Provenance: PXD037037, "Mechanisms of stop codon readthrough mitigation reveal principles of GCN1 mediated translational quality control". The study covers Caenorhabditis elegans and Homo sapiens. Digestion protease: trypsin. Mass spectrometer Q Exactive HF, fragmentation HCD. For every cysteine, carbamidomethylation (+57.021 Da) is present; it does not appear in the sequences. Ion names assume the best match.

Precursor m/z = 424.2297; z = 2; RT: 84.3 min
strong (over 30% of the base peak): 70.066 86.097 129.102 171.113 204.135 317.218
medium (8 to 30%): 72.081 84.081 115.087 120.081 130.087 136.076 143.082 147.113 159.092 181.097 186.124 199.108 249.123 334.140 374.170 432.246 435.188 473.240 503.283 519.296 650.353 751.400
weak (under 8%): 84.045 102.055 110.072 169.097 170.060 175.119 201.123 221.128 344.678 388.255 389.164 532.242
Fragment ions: y1 +K 147.113 | y2 +G 204.135 | y3 +L 317.218 | y4 +A 388.255 | y5 +M 519.296 | b2 +AA 143.082 | y1-H2O 129.102 | y1-NH3 130.087 | y2-H2O 186.124 | y6-NH3 2+ 344.678 | a2 115.087 | internal AWM 389.164 | immonium K-NH3 84.081 | immonium L/I 86.097 | immonium W 159.092
Ranking:
1. AAWMALGK [0.99]
Mods: none | Elemental formula: C39H62N10O9S | Calculated mass: 846.4422 Da | Intensity explained: 47% | Protein: Globin-like protein (glb-1, P30627) | Location: 134-141 | Taxon: Caenorhabditis elegans | Measured neutral mass: 846.445 Da | Residues the ladder does not order: none